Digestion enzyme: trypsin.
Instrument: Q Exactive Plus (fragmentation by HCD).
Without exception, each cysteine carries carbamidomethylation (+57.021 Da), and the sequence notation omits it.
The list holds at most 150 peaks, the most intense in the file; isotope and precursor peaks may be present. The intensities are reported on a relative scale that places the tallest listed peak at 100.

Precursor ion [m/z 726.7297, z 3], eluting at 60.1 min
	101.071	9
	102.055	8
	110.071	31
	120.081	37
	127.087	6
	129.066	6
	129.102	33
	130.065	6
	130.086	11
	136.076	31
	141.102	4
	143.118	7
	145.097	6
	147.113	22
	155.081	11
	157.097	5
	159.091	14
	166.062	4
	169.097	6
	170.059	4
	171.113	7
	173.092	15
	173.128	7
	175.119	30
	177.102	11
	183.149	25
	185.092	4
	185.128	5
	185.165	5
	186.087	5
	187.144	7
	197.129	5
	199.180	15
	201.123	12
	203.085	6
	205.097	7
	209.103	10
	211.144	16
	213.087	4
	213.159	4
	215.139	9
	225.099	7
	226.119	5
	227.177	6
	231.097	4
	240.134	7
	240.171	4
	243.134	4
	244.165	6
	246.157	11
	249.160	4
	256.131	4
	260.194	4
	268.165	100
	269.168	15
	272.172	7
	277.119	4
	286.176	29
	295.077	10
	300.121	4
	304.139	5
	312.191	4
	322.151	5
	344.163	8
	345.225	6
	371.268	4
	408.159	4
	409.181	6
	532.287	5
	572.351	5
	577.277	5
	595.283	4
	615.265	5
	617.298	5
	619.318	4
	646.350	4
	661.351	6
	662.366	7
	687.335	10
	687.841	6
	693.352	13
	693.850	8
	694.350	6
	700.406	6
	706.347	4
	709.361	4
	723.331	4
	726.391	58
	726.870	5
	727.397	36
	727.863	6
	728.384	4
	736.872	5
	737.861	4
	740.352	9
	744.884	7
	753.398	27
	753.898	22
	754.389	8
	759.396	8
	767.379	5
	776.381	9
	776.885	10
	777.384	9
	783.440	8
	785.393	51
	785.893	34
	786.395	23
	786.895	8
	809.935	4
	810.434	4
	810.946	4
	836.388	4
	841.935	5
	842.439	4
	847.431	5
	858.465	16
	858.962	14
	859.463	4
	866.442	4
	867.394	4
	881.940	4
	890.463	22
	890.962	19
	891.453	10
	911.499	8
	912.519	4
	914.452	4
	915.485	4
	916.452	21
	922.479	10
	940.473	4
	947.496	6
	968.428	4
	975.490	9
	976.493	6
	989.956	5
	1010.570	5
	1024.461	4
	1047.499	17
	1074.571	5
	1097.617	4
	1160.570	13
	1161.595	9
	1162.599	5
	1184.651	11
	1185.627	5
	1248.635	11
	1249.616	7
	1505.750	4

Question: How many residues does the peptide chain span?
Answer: Residue count: 20.

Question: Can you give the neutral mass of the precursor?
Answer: 2177.167 Da, calculated as (m/z − 1.00728) × 3.

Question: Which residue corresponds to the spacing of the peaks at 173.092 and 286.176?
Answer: The distance between the peaks is 113.084, which fits the residue mass of leucine or isoleucine (L/I), 113.084.

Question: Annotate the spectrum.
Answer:
175.119  y1
246.157  y2
345.225  y3
572.351  y5
700.406  y6
847.431  y7
975.490  y8
1074.571  y9
1161.595  y10
1248.635  y11
693.352  y12(2+)
736.872  y13(2+)
785.393  y14(2+)
841.935  y15(2+)
890.463  y16(2+)
173.092  b2
286.176  b3
911.499  y8-64
1010.570  y9-64
661.351  y12-64(2+)
753.398  y14-64(2+)
776.381  y14-18(2+)
776.885  y14-17(2+)
809.935  y15-64(2+)
858.465  y16-64(2+)
881.940  y16-17(2+)
155.081  b2-18
268.165  b3-18
912.519  b9-18
145.097  a2
304.139  internal PSH-18
322.151  internal PSH
409.181  internal PSHS
532.287  internal PLPSH
595.283  internal PSHSSV
619.318  internal PLPSHS
101.071  imm Q
110.071  imm H
269.168  b3-18+i
693.850  y12(2+)+i
694.350  y12(2+)+2i
753.898  y14-64(2+)+i
777.384  y14-17(2+)+i
785.893  y14(2+)+i
786.395  y14(2+)+2i
786.895  y14(2+)+3i
810.434  y15-64(2+)+i
842.439  y15(2+)+i
858.962  y16-64(2+)+i
859.463  y16-64(2+)+2i
890.962  y16(2+)+i
976.493  y8+i
1162.599  y10+i

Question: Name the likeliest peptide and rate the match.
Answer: ATILPLPSHSSVQM(+15.99)QNLVAR
ID confidence: confident, 99%

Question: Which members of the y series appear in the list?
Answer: y1, y2, y3, y5, y6, y7, y8, y9, y10, y11, y12, y13, y14, y15 and y16.

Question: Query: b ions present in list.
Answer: b2 and b3.

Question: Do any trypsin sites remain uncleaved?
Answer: None present.